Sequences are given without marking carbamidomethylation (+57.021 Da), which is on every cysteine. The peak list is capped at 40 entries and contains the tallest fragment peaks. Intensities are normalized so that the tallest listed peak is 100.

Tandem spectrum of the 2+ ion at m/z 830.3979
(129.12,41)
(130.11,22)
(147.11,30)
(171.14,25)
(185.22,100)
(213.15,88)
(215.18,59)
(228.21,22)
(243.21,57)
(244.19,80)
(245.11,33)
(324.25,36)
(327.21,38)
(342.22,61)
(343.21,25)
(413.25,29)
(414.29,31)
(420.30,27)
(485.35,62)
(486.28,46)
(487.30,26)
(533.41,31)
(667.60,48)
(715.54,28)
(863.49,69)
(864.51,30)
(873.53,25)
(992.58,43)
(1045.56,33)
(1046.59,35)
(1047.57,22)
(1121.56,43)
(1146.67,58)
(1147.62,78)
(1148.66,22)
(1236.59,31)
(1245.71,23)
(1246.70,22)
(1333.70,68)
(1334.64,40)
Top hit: VINPDEEGSGELCIK (confidence 99%)
Modifications: only the fixed ones
Formula: C69H114N18O27S
Calculated monoisotopic mass: 1658.7822 Da
Precursor error: -0.5 ppm
Explained intensity: 48%
Peaks accounted for:
185.22  a2
213.15  b2
863.49  y8
1333.70  y12
243.21  y2-17
667.60  y12^2
1121.56  y10
992.58  y9
129.12  y1-18
1334.64  y12 isotope
327.21  b3
1236.59  y11
533.41  y4
147.11  y1
864.51  y8 isotope
715.54  y13-18^2
420.30  y3

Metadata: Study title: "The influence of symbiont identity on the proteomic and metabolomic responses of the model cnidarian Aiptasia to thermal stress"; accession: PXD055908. Biological source: Exaiptasia diaphana. Conditions of this sample: material: host tissue fraction (symbionts removed). Peptides were generated by digestion with trypsin. How were the spectra acquired? On Orbitrap Fusion Lumos, using HCD. MS2 resolution: low (0.5 m/z tolerance).